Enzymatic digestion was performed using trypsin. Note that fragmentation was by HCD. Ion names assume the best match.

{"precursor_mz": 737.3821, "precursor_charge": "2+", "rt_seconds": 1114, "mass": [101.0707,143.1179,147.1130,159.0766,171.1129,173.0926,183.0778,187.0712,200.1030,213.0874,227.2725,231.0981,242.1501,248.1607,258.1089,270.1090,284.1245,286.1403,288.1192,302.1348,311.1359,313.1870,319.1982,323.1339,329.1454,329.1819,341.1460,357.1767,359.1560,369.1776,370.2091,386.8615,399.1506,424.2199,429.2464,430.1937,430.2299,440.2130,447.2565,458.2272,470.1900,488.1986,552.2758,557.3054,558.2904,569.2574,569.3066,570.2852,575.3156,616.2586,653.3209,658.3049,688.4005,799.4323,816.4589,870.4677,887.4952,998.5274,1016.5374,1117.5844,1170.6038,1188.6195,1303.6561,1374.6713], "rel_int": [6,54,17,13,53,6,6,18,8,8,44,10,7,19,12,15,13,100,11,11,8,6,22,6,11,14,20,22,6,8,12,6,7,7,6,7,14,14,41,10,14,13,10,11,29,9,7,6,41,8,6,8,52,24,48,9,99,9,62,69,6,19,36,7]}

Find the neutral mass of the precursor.
The calculation (m/z − 1.00728) × 2 returns 1472.750 Da.

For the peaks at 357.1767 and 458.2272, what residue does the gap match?
Measured gap 101.0505 versus residue mass 101.0477: a match to threonine (T).

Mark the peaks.
y1 at 147.1130, y2 at 248.1607, y3 at 319.1982, y4 at 447.2565, y5 at 575.3156, y6 at 688.4005, y7 at 816.4589, y8 at 887.4952, y9 at 1016.5374, y10 at 1117.5844, y11 at 1188.6195, y12 at 1303.6561, b2 at 171.1129, b3 at 286.1403, b4 at 357.1767, b5 at 458.2272, b7 at 658.3049, y4-H2O at 429.2464, y4-NH3 at 430.2299, y5-H2O at 557.3054, y5-NH3 at 558.2904, y7-NH3 at 799.4323, y8-NH3 at 870.4677, y9-H2O at 998.5274, y11-H2O at 1170.6038, b5-H2O at 440.2130, b6-H2O at 569.2574, a2 at 143.1179, a4 at 329.1819, AD-CO internal at 159.0766, AT internal at 173.0926, AD internal at 187.0712, AQ internal at 200.1030, TE-H2O internal at 213.0874, TE internal at 231.0981, QI internal at 242.1501, ADA internal at 258.1089, DAT-H2O internal at 270.1090, ATE-H2O internal at 284.1245, DAT internal at 288.1192, ATE internal at 302.1348, EAQ-H2O internal at 311.1359, AQI internal at 313.1870, EAQ internal at 329.1454, ADAT internal at 359.1560, QIQ internal at 370.2091, TEAQ internal at 430.1937, immonium Q at 101.0707

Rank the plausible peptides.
{"VADATEAQIQQATK": "99%"}

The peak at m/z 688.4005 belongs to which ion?
Identity of m/z 688.4005: y6 - the last 6 residues (IQQATK), charge 1+.

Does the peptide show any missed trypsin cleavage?
No missed cleavages.

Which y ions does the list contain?
y1, y2, y3, y4, y5, y6, y7, y8, y9, y10, y11 and y12.